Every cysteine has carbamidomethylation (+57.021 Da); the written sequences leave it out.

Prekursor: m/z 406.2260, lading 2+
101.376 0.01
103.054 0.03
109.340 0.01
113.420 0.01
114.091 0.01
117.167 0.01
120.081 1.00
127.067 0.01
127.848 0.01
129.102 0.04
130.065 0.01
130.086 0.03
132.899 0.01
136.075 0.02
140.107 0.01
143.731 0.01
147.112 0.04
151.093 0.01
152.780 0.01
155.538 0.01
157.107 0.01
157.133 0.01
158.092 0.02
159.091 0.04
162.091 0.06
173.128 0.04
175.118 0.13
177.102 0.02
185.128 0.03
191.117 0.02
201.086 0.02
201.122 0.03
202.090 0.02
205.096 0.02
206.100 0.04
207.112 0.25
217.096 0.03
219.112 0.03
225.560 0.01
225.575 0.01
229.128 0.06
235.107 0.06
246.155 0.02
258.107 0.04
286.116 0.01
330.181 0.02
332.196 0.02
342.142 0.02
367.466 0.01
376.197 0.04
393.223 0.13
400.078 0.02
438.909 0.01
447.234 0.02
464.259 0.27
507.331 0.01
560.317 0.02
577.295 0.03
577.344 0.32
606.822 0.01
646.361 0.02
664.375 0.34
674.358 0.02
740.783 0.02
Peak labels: {"Imm-F": 120.081, "y6": 664.375, "y5": 577.344, "y4": 464.259, "a2": 207.112, "y3": 393.223, "y1": 175.118, "y2-NH3": 229.128, "b2": 235.107, "SL-CO internal": 173.128, "y3-NH3": 376.197, "b2-H2O": 217.096, "AF internal": 219.112, "SL internal": 201.122, "LA internal": 185.128, "b3-H2O": 330.181, "y1-NH3": 158.092, "y5-NH3": 560.317, "LAF internal": 332.196, "AF-CO internal": 191.117, "y2": 246.155, "y6-H2O": 646.361, "y4-NH3": 447.234, "LA-CO internal": 157.133, "y1-H2O": 157.107}
Potential peptides:
  FSLAFAR: confident
Molecular formula: C39H58N10O9
Precursor error: -1.7 ppm
Measured neutral mass: 810.437 Da

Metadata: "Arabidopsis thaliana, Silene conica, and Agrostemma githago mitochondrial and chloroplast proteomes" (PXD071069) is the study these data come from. Protease used: trypsin. MS instrument: Q Exactive HF | fragmentation: HCD.